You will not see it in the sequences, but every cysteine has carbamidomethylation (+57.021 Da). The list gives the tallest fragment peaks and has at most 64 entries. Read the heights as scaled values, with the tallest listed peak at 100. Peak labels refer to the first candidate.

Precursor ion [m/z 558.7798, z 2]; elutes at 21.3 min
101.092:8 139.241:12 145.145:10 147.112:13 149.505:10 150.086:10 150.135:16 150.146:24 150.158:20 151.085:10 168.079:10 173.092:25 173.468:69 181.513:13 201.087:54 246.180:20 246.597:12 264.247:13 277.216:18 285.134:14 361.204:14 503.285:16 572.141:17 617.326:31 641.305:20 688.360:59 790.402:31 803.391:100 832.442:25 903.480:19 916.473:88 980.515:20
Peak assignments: 147.112 y1; 246.180 y2; 361.204 y3; 503.285 y5; 617.326 y6; 688.360 y7; 803.391 y8; 916.473 y9; 201.087 b2; 173.092 a2
Peptide call: AELDANAADVK
Reliability: very high, 99%
Other candidates: -
Chemical formula: C46H77N13O19
Calculated monoisotopic mass: 1115.5459 Da
Precursor error: -0.7 ppm
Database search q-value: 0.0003
Protein match: 5-methyltetrahydropteroyltriglutamate--homocysteine S-methyltransferase (met26, B6K226)
Location: 426-436

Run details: The sample originates from Schizosaccharomyces japonicus. Conditions of this sample: material: vegetative cells; genotype: Pab2-TurboID fusion; treatment: bait: Pab2-TurboID proximity labeling; extract: streptavidin enrichment of biotinylated proteins. Proteolysis was carried out with trypsin. Instrument: Orbitrap Fusion (fragmentation by HCD).